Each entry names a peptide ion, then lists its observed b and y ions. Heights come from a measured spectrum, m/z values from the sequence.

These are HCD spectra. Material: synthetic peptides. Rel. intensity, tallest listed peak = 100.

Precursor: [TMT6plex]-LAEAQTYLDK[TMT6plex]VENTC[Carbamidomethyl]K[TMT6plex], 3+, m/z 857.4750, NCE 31
<pre>
343.254  28 b1
376.276  13 y1
414.291  13 b2
536.306  10 y2
543.334  23 b3
614.371  10 b4
637.354  8 y3
668.887  100 y7^2+
726.400  8 y8^2+
742.430  10 b5
751.397  18 y4
782.942  10 y9^2+
796.458  21 b10^2+
843.477  21 b6
845.993  18 b11^2+
864.474  8 y10^2+
880.440  21 y5
910.514  23 b12^2+
914.998  10 y11^2+
967.535  13 b13^2+
979.027  10 y12^2+
979.508  21 y6
1006.541  8 b7
1014.545  23 y13^2+
1018.059  5 b14^2+
1079.067  13 y14^2+
1098.075  5 b15^2+
1114.585  33 y15^2+
1119.625  5 b8
1234.652  44 b9
1336.766  5 y7
1451.793  3 y8
</pre>

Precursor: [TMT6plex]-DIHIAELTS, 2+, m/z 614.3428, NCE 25
<pre>
207.098  7 y2
320.182  2 y3
345.197  3 b1
354.716  7 b4^2+
390.234  15 b5^2+
449.224  2 y4
454.756  100 b6^2+
458.281  1 b2
511.298  73 b7^2+
520.261  1 y5
561.821  40 b8^2+
595.340  26 b3
708.424  9 b4
779.461  8 b5
908.504  6 b6
1021.588  3 b7
</pre>

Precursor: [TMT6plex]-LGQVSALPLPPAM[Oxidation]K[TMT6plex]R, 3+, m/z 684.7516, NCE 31
<pre>
175.119  8 y1
266.692  3 y2^2+
340.210  1 y3^2+
343.254  20 b1
400.276  5 b2
472.781  61 y6^2+
528.334  19 b3
577.849  41 y8^2+
627.403  16 b4
634.392  8 y9^2+
669.910  3 y10^2+
679.412  10 y3
713.426  12 y11^2+
714.435  16 b5
762.960  7 y12^2+
785.472  85 b6
826.990  2 y13^2+
847.502  15 y5
855.500  15 y14^2+
898.556  100 b7
939.568  6 b14^2+
944.555  61 y6
995.609  4 b8
1057.639  5 y7
1108.693  41 b9
1154.692  38 y8
1267.776  2 y9
1425.845  2 y11
</pre>

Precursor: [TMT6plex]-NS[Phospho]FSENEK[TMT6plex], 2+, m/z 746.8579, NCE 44
<pre>
344.213  100 b1
376.276  91 y1
505.318  30 y2
619.361  39 y3
748.404  21 y4
835.436  17 y5
982.504  8 y6
</pre>

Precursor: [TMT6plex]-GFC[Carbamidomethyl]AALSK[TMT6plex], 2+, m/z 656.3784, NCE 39
<pre>
287.192  60 b1
376.276  62 y1
434.260  43 b2
463.308  89 y2
576.392  50 y3
594.291  65 b3
647.429  40 y4
665.328  79 b4
718.466  29 y5
736.365  100 b5
849.449  45 b6
878.497  23 y6
936.481  17 b7
1025.565  9 y7
</pre>

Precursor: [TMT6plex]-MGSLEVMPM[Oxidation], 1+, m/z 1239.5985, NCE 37
<pre>
166.053  1 y1
263.106  6 y2
361.211  7 b1
418.232  6 b2
505.264  24 b3
618.348  21 b4
747.391  100 b5
846.459  31 b6
977.500  8 b7
</pre>

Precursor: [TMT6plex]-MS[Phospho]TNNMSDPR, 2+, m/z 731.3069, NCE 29
<pre>
175.119  4 y1
272.172  100 y2
361.211  2 b1
934.405  1 y8
1190.442  21 b8
</pre>

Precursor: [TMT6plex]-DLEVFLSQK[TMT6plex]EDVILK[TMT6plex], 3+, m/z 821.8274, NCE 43
<pre>
345.197  71 b1
376.276  70 y1
458.281  23 b2
489.360  45 y2
587.324  100 b3
602.444  25 y3
686.392  62 b4
701.512  35 y4
759.469  13 y9^2+
816.539  18 y5
824.472  9 b10^2+
833.461  50 b5
881.985  65 b11^2+
889.545  11 y11^2+
931.519  18 b12^2+
945.582  12 y6
946.545  20 b6
988.061  8 b13^2+
1033.577  7 b7
</pre>

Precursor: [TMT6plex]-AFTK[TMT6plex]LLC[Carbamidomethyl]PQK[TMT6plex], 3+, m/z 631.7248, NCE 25
<pre>
301.207  17 b1
376.276  7 y1
381.212  11 y4^2+
448.276  3 b2
453.794  8 b4^2+
504.334  3 y2
510.336  22 b5^2+
549.323  2 b3
566.878  69 b6^2+
601.387  68 y3
646.894  100 b7^2+
672.926  4 y7^2+
759.449  5 b9^2+
761.418  35 y4
796.984  14 y9^2+
874.502  9 y5
987.586  4 y6
1019.665  2 b5
1132.749  5 b6
</pre>

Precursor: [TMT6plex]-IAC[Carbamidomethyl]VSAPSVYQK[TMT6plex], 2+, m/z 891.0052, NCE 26
<pre>
343.254  40 b1
376.276  20 y1
414.291  40 b2
574.322  40 b3
667.398  20 y3
673.390  40 b4
760.422  40 b5
831.460  80 b6
950.551  100 y6
1021.588  20 y7
1108.620  60 y8
1438.756  40 y11
</pre>

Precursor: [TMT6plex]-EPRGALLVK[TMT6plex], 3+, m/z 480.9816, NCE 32
<pre>
238.176  2 y2^2+
306.687  16 b3^2+
359.213  47 b1
376.276  25 y1
427.258  3 b6^2+
475.344  29 y2
483.800  5 b7^2+
533.335  6 b8^2+
541.866  100 y8^2+
588.428  16 y3
701.512  5 y4
829.571  5 y6
853.509  3 b6
1065.662  2 b8
</pre>